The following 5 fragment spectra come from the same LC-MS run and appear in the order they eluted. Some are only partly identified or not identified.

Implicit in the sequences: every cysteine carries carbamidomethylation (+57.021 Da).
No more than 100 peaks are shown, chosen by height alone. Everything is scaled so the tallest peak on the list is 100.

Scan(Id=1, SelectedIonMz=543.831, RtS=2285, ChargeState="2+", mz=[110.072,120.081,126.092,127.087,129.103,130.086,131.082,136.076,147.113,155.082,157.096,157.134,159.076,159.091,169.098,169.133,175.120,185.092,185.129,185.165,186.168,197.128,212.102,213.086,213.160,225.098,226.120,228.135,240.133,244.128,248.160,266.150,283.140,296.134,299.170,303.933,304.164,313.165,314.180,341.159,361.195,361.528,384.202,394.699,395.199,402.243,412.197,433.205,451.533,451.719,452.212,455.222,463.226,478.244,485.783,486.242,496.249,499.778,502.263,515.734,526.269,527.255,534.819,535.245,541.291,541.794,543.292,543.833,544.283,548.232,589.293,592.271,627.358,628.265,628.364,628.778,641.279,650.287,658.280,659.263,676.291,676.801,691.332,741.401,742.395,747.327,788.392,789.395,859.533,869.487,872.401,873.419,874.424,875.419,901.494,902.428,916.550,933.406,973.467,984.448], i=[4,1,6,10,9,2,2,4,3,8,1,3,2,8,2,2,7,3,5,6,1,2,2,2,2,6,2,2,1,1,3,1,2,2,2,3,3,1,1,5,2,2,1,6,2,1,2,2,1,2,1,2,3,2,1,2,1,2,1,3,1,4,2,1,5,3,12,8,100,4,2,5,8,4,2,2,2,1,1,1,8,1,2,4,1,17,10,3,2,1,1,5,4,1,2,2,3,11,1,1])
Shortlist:
1. AVGANTIVLTK (moderate)
Annotated peaks: y1-H2O = 129.103, p++ = 543.833, b7 = 627.358, y2 = 248.160, y1 = 147.113, y9 = 916.550, b4 = 299.170, y8 = 859.533, b3 = 228.135, y1-NH3 = 130.086, p-H2O++ = 534.819, b7 iso1 = 628.364, b6-H2O = 496.249

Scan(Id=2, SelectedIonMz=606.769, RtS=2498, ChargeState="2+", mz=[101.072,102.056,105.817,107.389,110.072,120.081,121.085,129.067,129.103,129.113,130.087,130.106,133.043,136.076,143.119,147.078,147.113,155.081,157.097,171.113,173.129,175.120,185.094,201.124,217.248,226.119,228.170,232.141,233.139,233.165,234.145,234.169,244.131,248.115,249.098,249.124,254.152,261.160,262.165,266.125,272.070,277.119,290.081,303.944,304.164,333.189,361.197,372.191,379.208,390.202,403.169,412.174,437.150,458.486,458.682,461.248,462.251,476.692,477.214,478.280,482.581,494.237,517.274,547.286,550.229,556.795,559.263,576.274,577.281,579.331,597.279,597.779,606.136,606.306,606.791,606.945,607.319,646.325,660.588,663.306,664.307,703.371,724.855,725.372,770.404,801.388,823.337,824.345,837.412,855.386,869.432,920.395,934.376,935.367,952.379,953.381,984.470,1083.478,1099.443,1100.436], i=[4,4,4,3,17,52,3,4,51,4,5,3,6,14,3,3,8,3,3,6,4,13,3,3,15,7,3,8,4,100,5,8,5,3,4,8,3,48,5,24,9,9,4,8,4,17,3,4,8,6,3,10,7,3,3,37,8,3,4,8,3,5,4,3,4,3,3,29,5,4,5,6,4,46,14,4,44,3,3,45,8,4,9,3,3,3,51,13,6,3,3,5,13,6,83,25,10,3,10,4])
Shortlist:
1. LFECSN(+0.98)QTGR (very high)
Calculated mass: 1211.5241 Da
Explained intensity: 58%
Annotated peaks: a2 = 233.165, y8 = 952.379, F immonium = 120.081, y7 = 823.337, b2 = 261.160, y6 = 663.306, y4 = 461.248, y5 = 576.274, y8 iso1 = 953.381, y3 = 333.189, y7 iso1 = 824.345, y1 = 175.120, y8-H2O = 934.376, y9 = 1099.443, y7++ = 412.174, int(FE) = 277.119, int(EC-H2O) = 272.070, y4 iso1 = 462.251, a2 iso1 = 234.169, y2 = 232.141, int(FE-CO) = 249.124, y6 iso1 = 664.307, int(FEC) = 437.150, b3 = 390.202, C(cam) immonium = 133.043, y5 iso1 = 577.281, b2 iso1 = 262.165, Q immonium = 101.072, b3-H2O = 372.191, R immonium = 129.113, E immonium = 102.056, b4 = 550.229, int(EC) = 290.081, y8++ = 476.692, y7-H2O++ = 403.169, F immonium iso1 = 121.085

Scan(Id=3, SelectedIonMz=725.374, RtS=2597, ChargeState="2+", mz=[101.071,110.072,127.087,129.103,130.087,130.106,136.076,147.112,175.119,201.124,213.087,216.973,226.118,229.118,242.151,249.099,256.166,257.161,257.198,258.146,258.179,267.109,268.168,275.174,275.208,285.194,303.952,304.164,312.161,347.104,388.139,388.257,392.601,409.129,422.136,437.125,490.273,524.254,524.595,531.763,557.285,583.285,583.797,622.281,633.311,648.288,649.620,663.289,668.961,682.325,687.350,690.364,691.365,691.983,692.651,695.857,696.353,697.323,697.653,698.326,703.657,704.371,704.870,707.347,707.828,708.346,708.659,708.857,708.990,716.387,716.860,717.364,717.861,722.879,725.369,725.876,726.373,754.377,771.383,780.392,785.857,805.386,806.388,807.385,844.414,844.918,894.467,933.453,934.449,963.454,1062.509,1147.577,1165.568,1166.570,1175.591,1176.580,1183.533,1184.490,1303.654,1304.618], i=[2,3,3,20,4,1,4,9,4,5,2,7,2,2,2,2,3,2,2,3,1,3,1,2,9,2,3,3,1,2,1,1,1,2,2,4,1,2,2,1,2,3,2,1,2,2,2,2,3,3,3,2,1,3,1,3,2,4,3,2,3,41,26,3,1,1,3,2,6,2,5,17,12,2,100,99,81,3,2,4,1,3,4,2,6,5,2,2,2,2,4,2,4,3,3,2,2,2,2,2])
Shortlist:
1. RQEYLDQQ(+0.98)LQK (low)
2. RQEYLDQ(+0.98)QLQK (low)
Annotated peaks (first sequence): y1-H2O = 129.103, y1 = 147.112, p-NH3++ = 716.860, Y immonium = 136.076, b8 = 1062.509, y1-NH3 = 130.087, y9 = 1165.568, b6 = 805.386, y2-NH3 = 258.146, b9 = 1175.591, y9++ = 583.285, y9 iso1 = 1166.570, y2-H2O = 257.161, Q immonium = 101.071, y9-H2O = 1147.577, b5 = 690.364, y2 = 275.174, b7 iso1 = 934.449, b10 = 1303.654, b7 = 933.453, b5 iso1 = 691.365, y3 = 388.257, y1-H2O iso1 = 130.106

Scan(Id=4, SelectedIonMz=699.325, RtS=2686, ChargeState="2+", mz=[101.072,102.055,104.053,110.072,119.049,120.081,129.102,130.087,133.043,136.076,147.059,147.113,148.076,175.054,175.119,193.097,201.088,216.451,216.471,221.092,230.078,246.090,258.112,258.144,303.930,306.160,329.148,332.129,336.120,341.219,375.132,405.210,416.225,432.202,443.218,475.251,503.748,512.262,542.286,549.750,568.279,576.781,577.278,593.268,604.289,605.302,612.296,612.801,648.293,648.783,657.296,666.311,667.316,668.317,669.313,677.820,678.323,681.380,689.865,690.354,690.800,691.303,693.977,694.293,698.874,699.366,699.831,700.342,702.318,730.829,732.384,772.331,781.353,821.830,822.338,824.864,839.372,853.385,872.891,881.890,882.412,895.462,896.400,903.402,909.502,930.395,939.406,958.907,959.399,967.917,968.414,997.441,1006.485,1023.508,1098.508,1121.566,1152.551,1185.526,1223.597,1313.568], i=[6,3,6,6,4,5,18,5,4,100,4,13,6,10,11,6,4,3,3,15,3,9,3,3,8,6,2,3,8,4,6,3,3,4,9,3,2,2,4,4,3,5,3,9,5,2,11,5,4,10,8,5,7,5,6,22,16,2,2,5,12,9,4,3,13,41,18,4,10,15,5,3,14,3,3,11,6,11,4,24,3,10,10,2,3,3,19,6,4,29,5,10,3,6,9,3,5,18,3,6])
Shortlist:
1. (+43.01)-MAEQYKEQAEK (high)
Calculated mass: 1396.6293 Da
Explained intensity: 33%
Annotated peaks: Y immonium = 136.076, y1-H2O = 129.102, y1 = 147.113, p-NH3++ = 690.800, y10++ = 612.296, b1 = 175.054, y7 = 895.462, b2 = 246.090, p-NH3++ iso1 = 691.303, Q immonium = 101.072, y8 = 1023.508, b3 = 375.132, M immonium = 104.053, y6 = 732.384, y1-NH3 = 130.087, y10++ iso1 = 612.801, y5 = 604.289, y9++ = 576.781, y9 = 1152.551, a1 = 147.059, y4 = 475.251, E immonium = 102.055, y8-NH3 = 1006.485, y10 = 1223.597, y2-H2O = 258.144, y9++ iso1 = 577.278, y8++ = 512.262, y8-NH3++ = 503.748, int(AEQ) = 329.148

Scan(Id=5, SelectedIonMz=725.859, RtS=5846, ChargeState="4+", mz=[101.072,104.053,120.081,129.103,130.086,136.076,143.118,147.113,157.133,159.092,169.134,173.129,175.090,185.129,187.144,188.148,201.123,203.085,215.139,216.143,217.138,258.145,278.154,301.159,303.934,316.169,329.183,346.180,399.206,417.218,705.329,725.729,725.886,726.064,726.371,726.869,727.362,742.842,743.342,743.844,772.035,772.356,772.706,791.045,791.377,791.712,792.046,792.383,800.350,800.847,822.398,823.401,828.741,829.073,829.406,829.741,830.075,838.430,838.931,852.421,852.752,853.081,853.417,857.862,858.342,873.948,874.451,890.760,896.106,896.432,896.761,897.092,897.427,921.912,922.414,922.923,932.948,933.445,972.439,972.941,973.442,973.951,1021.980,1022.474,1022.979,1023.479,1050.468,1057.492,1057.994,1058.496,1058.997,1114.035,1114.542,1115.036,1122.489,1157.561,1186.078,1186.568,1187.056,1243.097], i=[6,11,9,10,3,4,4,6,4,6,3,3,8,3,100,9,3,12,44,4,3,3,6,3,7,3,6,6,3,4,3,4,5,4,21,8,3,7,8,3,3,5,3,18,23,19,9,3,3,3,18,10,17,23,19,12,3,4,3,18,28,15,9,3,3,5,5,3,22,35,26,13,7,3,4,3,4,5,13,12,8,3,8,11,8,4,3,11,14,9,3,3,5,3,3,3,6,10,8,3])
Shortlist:
1. TLMALGSLAVTKN(+0.98)DGNYRGDPNWFMK (high)
Calculated mass: 2899.3997 Da
Explained intensity: 84%
Annotated peaks: a2 = 187.144, b2 = 215.139, y24+++ iso1 = 896.432, y23+++ iso1 = 852.752, y24+++ iso2 = 896.761, y21+++ iso1 = 791.377, y22+++ iso1 = 829.073, y24+++ = 896.106, y21+++ iso2 = 791.712, y22+++ iso2 = 829.406, y23+++ = 852.421, y21+++ = 791.045, y6 = 822.398, y22+++ = 828.741, y23+++ iso2 = 853.081, y18++ iso1 = 1057.994, y24+++ iso3 = 897.092, y16++ = 972.439, int(MA) = 203.085, y22+++ iso3 = 829.741, y16++ iso1 = 972.941, M immonium = 104.053, y18++ = 1057.492, y17++ iso1 = 1022.474, y6 iso1 = 823.401, y1-H2O = 129.103, F immonium = 120.081, y23+++ iso3 = 853.417, y18++ iso2 = 1058.496, a2 iso1 = 188.148, y21+++ iso3 = 792.046, y16++ iso2 = 973.442, int(MA-CO) = 175.090, y12++ iso1 = 743.342, y17++ = 1021.980, y17++ iso2 = 1022.979, y12++ = 742.842, y1 = 147.113, b3 = 346.180, y21++ = 1186.078, W immonium = 159.092, y2 = 278.154, int(ALGS) = 329.183, y19++ iso1 = 1114.542, y17++ iso3 = 1023.479, b2 iso1 = 216.143, b4 = 417.218, Y immonium = 136.076, y15++ iso1 = 922.414, int(AL-CO) = 157.133, y19++ = 1114.035, y20+++ = 772.035, y15++ = 921.912, int(AL) = 185.129, int(LMA) = 316.169, y13++ = 800.350, y18+++ = 705.329, y15++ iso2 = 922.923, y12++ iso2 = 743.844, y16++ iso3 = 973.951, y13++ iso1 = 800.847, y18++ iso3 = 1058.997, y20++ = 1157.561, y19++ iso2 = 1115.036, y1-NH3 = 130.086, y14++ = 857.862, int(LGS) = 258.145, b4-H2O = 399.206, int(SL) = 201.123, int(SL-CO) = 173.129

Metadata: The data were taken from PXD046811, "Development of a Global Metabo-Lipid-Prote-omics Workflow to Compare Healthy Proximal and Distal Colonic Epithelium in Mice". Taxon: Mus musculus. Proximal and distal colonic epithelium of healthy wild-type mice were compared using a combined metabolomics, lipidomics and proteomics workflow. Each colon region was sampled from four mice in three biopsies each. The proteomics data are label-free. Conditions of this sample: genotype: wild type; health: healthy. Digest: trypsin. Instrument and fragmentation method: Q Exactive HF-X, HCD.